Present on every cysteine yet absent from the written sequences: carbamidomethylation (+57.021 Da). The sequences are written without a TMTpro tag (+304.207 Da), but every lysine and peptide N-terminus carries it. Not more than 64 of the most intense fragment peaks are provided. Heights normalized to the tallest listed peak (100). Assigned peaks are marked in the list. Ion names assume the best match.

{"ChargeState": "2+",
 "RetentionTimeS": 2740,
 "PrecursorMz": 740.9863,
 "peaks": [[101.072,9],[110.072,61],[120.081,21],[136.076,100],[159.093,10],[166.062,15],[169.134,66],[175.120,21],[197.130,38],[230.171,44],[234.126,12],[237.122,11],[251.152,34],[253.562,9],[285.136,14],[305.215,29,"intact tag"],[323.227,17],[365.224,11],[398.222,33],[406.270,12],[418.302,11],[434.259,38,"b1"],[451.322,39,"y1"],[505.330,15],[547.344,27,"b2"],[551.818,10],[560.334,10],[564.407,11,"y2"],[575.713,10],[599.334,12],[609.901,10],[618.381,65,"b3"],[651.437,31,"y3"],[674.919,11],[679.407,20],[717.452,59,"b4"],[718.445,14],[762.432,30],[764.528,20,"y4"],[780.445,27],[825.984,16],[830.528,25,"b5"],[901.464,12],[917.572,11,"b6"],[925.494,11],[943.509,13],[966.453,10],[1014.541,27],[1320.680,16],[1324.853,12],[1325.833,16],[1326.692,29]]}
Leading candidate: ELAVISLK, 99%
Calculated mass: 1479.9522 Da
Error: +4.0 ppm
Cleavages seen: 7 of 7
Species: Mus musculus
Measured neutral mass: 1479.958 Da
Residues whose order the peaks leave open: none

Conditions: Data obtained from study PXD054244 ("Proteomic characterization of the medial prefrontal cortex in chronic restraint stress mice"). The sample derives from Mus musculus. The sample: material: medial prefrontal cortex. Digestion: trypsin. The measurements were made on Orbitrap Fusion Lumos.